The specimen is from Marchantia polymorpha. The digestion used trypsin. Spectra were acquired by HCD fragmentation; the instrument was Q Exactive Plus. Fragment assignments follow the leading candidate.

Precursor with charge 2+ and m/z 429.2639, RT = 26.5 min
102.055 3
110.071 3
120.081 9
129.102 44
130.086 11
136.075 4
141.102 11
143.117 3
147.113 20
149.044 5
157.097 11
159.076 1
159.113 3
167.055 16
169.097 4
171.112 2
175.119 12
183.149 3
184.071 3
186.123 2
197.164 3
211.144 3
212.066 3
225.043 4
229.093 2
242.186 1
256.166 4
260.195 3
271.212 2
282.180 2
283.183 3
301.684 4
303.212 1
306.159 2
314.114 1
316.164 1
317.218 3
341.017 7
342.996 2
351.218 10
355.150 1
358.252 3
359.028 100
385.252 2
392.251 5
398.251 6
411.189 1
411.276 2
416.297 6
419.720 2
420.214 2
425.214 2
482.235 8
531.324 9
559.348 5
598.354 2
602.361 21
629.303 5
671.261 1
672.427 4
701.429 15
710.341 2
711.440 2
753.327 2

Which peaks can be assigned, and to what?
m/z 175.119: y1
m/z 303.212: y2
m/z 416.297: y3
m/z 531.324: y4
m/z 602.361: y5
m/z 301.684: y5^2
m/z 701.429: y6
m/z 351.218: y6^2
m/z 157.097: b2
m/z 256.166: b3
m/z 129.102: a2

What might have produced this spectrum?
GVVADLKR
Probability correct: 0.99

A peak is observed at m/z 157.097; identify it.
That's b2 at m/z 157.097, in other words the first 2 residues (GV), charge 1+.

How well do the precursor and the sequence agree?
Calc. m/z 429.2638, error +0.2 ppm.

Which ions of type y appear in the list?
y1, y2, y3, y4, y5 and y6.

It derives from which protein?
ATP-dependent Clp protease proteolytic subunit (AXG93_3016s1370, A0A176WDB7), residues 310 to 317 (other genes whose proteins hold it: 1).